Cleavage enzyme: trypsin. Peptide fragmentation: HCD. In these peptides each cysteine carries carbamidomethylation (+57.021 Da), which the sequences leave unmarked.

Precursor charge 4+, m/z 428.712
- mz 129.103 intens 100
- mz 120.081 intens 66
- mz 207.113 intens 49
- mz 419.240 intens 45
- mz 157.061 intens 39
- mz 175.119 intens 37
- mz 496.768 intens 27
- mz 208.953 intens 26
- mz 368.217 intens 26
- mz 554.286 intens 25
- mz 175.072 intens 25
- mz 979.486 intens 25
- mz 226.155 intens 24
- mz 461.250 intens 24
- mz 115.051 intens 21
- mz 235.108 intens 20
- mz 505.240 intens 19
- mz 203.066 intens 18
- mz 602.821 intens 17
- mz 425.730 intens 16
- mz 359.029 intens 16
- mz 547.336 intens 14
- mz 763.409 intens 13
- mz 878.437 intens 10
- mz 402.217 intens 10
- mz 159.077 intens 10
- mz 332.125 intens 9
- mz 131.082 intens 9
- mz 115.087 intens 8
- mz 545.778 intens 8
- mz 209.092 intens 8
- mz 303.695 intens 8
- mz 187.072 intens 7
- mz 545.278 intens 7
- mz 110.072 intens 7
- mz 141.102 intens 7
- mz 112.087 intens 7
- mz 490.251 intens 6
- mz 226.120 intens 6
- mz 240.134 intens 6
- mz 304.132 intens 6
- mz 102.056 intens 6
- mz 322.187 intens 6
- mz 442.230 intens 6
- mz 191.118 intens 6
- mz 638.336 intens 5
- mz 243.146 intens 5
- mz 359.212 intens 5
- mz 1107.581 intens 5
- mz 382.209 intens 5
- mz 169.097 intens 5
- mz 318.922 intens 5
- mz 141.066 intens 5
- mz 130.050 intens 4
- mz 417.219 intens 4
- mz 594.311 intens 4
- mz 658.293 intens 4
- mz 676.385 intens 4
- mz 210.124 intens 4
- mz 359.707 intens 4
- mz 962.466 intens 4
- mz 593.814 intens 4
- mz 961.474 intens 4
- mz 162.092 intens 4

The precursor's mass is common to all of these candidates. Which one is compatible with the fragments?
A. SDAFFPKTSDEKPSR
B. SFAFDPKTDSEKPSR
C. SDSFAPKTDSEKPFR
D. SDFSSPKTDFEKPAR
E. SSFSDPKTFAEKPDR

C, that is, SDSFAPKTDSEKPFR. Matched b and y ions: 3 for A, 4 for B, 16 for C, 3 for D and 2 for E.

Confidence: firm
Fragment ions: 102.06 = imm E | 112.09 = imm R-NH3 | 120.08 = imm F | 175.07 = a_2 | 175.12 = y_1 | 203.07 = b_2 | 210.12 = y_3 2+ | 322.19 = y_2 | 382.21 = y_6 2+ | 402.22 = y_10 3+ | 419.24 = y_3 | 442.23 = internal-PKTD | 490.25 = y_8 2+ | 545.78 = y_9-NH3 2+ | 547.34 = y_4 | 593.81 = y_10-H2O 2+ | 594.31 = y_10-NH3 2+ | 602.82 = y_10 2+ | 638.34 = y_11 2+ | 676.39 = y_5 | 763.41 = y_6 | 878.44 = y_7 | 961.47 = y_8-H2O | 962.47 = y_8-NH3 | 979.49 = y_8 | 1107.58 = y_9